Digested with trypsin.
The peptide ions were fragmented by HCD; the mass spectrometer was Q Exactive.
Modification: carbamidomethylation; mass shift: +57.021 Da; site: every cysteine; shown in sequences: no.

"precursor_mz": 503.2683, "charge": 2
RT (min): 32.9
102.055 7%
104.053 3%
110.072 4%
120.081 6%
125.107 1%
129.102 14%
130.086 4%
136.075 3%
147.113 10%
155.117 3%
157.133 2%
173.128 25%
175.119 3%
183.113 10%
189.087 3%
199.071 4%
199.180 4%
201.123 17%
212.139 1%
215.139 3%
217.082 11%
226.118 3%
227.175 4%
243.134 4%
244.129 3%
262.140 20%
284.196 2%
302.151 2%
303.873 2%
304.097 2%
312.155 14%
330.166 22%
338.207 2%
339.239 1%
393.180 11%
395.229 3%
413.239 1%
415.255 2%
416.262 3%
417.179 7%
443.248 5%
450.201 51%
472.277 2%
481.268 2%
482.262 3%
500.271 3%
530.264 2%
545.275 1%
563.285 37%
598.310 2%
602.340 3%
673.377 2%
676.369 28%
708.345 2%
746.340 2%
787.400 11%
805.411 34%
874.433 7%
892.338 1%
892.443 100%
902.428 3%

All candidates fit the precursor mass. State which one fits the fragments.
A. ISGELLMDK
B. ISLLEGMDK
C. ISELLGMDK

C
b and y ions that find a matching peak: 7 for A, 7 for B and 11 for C.

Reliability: firm
Peak labels: 147.11 [y1 +K], 262.14 [y2 +D], 393.18 [y3 +M], 450.20 [y4 +G], 563.29 [y5 +L], 676.37 [y6 +L], 805.41 [y7 +E], 892.44 [y8 +S], 201.12 [b2 +IS], 330.17 [b3 +E], 443.25 [b4 +L], 129.10 [y1-H2O], 130.09 [y1-NH3], 244.13 [y2-H2O], 545.28 [y5-H2O], 787.40 [y7-H2O], 874.43 [y8-H2O], 183.11 [b2-H2O], 312.16 [b3-H2O], 173.13 [a2], 415.26 [a4], 189.09 [SE-CO internal], 199.07 [SE-H2O internal], 199.18 [LL-CO internal], 215.14 [EL-CO internal], 217.08 [SE internal], 227.18 [LL internal], 243.13 [EL internal], 284.20 [LLG internal], 302.15 [LGM internal], 304.10 [GMD internal], 413.24 [ELLG internal], 417.18 [LGMD internal], 102.06 [imm. E], 104.05 [imm. M]
Further peaks fit a co-eluting peptide: FGERAFKAWAVAR, charge 3, m/z 503.61; its peaks: 175.12 [y1], 416.26 [y4], 602.34 [y5], 673.38 [y6], 708.35 [b6]